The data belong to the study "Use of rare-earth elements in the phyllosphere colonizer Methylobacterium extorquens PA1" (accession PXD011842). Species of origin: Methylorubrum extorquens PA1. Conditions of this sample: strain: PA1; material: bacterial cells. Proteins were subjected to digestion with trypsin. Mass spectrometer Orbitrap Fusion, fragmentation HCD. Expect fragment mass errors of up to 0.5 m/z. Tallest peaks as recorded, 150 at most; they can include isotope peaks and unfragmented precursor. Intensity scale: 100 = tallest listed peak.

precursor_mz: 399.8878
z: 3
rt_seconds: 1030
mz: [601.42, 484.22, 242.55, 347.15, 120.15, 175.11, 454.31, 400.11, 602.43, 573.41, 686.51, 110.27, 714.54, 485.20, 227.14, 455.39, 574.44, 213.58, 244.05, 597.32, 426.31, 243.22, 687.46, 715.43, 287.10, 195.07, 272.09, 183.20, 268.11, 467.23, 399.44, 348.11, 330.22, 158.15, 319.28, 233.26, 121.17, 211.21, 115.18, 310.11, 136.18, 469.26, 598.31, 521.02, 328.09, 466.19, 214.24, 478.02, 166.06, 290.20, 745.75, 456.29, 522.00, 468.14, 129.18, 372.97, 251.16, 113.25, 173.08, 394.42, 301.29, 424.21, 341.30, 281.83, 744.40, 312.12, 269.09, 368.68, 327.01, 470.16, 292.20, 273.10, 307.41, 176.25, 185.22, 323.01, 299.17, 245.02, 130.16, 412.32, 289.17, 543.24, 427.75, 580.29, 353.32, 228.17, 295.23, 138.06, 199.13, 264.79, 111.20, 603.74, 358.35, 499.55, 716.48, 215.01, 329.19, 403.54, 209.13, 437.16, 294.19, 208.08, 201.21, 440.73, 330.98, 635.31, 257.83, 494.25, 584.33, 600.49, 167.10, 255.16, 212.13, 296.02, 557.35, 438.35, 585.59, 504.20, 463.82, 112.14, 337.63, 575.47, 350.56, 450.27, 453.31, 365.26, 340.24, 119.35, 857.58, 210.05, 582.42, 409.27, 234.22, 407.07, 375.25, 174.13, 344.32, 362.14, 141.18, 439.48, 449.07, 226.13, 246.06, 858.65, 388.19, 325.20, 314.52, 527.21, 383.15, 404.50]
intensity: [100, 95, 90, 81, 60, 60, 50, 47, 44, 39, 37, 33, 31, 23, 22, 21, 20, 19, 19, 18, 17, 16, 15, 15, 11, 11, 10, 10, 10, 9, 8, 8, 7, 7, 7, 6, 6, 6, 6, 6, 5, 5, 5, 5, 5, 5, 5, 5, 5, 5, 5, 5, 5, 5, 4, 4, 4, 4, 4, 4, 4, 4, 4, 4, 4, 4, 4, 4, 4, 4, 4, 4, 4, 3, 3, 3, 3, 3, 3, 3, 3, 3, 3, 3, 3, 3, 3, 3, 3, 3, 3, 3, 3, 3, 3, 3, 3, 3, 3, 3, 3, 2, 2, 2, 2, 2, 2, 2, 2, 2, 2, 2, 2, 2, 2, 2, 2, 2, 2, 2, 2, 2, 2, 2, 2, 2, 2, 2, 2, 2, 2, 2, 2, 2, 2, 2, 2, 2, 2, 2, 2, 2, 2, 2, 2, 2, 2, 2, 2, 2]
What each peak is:
175.11,y1+
347.15,y3+
484.22,y4+
242.55,y4++
597.32,y5+
744.40,y6+
244.05,b2+
454.31,b4+
601.42,b5+
714.54,b6+
272.09,y2-H2O+
467.23,y4-NH3+
227.14,b2-NH3+
426.31,b7++ or a4+
110.27,imm. H
120.15,imm. F
455.39,b4+ M+1
485.20,y4+ M+1
598.31,y5+ M+1
602.43,b5+ M+1
715.43,b6+ M+1
Rank 1: SRPLFIHGDR
Assignment confidence: confident
Formula: C53H84N18O14
Monoisotopic mass: 1196.6414 Da
Precursor error: +0.1 ppm
Share of listed intensity explained: 57%
Bonds covered: 6 of 9
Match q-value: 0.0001
Protein: ATP-dependent Clp protease ATP-binding subunit ClpX (clpX, A9W5F6)
Protein positions: 404-413
Organism: Methylorubrum extorquens
Measured neutral mass: 1196.642 Da
Order not shown by the fragments: S1-R2, P3-L4, G8-D9